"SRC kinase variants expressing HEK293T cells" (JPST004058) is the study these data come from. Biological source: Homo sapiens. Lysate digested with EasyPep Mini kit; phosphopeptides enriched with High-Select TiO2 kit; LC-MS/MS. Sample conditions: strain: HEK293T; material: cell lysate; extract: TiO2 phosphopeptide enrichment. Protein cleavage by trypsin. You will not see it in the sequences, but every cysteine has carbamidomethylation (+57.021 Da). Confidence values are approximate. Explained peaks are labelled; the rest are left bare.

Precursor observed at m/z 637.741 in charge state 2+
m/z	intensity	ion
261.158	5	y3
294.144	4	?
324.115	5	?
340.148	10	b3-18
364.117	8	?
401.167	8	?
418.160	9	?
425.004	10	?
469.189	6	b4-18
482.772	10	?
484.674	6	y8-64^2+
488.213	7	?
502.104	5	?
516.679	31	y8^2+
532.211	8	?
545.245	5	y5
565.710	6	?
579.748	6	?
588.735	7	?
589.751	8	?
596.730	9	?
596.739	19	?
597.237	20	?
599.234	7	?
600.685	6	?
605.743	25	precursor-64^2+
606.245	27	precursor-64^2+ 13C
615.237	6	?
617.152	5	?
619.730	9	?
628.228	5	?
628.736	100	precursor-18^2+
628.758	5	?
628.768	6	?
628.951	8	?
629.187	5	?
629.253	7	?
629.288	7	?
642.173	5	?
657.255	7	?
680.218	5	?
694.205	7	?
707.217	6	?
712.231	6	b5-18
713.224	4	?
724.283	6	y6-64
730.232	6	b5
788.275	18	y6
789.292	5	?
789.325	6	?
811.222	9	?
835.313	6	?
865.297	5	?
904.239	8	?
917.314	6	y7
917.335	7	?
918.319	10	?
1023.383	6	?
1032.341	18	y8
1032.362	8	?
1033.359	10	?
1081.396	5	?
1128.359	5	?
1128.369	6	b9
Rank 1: ELDEY[Phospho]M[Oxidation]HGGK
Reliability: 0.99
Lower-ranked matches: none
Modified residues: phosphorylation on Y5 and oxidation on M6 | Elemental formula: C50H76N13O22PS | Cleavages seen: 6 of 9 | Source protein: Phosphorylated adapter RNA export protein (PHAX, Q9H814) | Protein positions: 174-183 | Taxon: Homo sapiens | Measured neutral mass: 1273.467 Da | Order not shown by the fragments: E1-L2, M6-H7